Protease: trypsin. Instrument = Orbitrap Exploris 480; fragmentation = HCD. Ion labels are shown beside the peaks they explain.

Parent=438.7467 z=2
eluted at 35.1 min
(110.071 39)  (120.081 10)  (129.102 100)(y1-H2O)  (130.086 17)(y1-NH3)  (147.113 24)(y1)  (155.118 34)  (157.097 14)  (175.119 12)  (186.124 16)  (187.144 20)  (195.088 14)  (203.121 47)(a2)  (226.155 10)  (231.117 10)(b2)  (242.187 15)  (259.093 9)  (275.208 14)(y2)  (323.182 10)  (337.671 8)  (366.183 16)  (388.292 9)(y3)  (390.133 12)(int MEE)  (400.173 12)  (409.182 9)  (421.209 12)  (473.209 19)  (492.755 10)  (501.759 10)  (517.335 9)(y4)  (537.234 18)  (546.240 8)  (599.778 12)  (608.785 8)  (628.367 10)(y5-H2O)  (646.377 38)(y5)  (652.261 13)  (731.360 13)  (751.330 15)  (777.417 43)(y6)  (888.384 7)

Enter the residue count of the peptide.
The peptide has 7 residues.

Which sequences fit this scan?
VMEELKK
Confidence: high, 99%

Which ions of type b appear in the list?
b2.

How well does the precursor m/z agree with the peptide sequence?
The calculated value is m/z 438.7466, and the resulting error is +0.2 ppm.

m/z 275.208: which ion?
m/z 275.208 is y2: the last 2 residues (KK), charge 1+.